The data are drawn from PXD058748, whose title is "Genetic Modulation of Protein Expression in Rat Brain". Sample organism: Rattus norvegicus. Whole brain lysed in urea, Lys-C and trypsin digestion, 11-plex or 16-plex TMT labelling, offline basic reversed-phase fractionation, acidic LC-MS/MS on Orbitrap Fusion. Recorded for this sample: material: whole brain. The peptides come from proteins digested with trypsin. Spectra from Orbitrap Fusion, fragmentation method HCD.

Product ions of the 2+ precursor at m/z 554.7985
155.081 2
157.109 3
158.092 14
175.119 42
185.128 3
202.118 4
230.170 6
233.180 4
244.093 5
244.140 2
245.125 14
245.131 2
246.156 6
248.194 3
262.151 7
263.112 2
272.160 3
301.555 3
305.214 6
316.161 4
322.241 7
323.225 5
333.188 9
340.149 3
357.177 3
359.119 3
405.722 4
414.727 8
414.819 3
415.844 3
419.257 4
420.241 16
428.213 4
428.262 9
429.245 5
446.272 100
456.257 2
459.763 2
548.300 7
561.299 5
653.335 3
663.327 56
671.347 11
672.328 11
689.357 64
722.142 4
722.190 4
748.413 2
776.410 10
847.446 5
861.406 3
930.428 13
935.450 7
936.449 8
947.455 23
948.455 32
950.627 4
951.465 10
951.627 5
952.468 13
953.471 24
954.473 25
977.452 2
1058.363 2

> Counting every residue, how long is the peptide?
Length: 7 residues.

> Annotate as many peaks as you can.
175.119 y_1+, 262.151 y_2+, 333.188 y_3+, 446.272 y_4+, 561.299 y_5+, 689.357 y_6+, 420.241 b_1+, 548.300 b_2+, 663.327 b_3+, 776.410 b_4+, 847.446 b_5+, 157.109 y_1-H2O+, 158.092 y_1-NH3+, 244.140 y_2-H2O+, 245.125 y_2-NH3+, 316.161 y_3-NH3+, 428.262 y_4-H2O+, 429.245 y_4-NH3+, 671.347 y_6-H2O+, 672.328 y_6-NH3+, 748.413 a_4+, 185.128 int LA, 244.093 int QD, 272.160 int LAS, 357.177 int QDL, 428.213 int QDLA, 305.214 tag ion

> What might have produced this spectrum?
(tmtpro)-DQDLASR - confident